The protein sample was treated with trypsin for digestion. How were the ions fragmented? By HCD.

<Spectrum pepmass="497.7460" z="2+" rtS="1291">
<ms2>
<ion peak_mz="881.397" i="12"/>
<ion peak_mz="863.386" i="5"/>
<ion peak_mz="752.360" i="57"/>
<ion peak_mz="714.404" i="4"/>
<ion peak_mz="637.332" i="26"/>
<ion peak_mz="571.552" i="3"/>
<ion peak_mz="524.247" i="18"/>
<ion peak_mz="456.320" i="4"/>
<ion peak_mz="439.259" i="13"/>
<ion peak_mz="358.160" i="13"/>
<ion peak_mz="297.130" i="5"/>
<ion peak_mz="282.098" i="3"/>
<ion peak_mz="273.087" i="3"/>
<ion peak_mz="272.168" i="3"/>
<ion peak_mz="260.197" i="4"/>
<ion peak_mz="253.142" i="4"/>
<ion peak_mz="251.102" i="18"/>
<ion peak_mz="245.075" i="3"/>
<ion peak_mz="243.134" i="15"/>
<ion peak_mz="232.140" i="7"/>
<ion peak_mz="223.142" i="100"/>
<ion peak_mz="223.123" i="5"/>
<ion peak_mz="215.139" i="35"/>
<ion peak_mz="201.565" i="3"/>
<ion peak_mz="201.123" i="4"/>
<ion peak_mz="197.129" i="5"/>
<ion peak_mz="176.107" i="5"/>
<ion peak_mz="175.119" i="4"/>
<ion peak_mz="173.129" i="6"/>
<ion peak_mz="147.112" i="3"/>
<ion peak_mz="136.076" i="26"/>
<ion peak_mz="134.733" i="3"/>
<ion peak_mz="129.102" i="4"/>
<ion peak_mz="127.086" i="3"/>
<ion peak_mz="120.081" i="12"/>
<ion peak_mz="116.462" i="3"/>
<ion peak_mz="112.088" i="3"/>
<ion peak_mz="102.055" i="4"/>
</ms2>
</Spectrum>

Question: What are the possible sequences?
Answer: LEDLYEGR
Estimated confidence: 99%

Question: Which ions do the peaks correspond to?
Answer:
  102.055 Imm-E
  112.088 Imm-R-NH3
  136.076 Imm-Y
  175.119 y1
  215.139 a2
  232.140 y2
  243.134 b2
  245.075 ED internal
  358.160 b3
  524.247 y4
  637.332 y5
  752.360 y6
  863.386 y7-H2O
  881.397 y7

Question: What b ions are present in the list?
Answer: b2 and b3.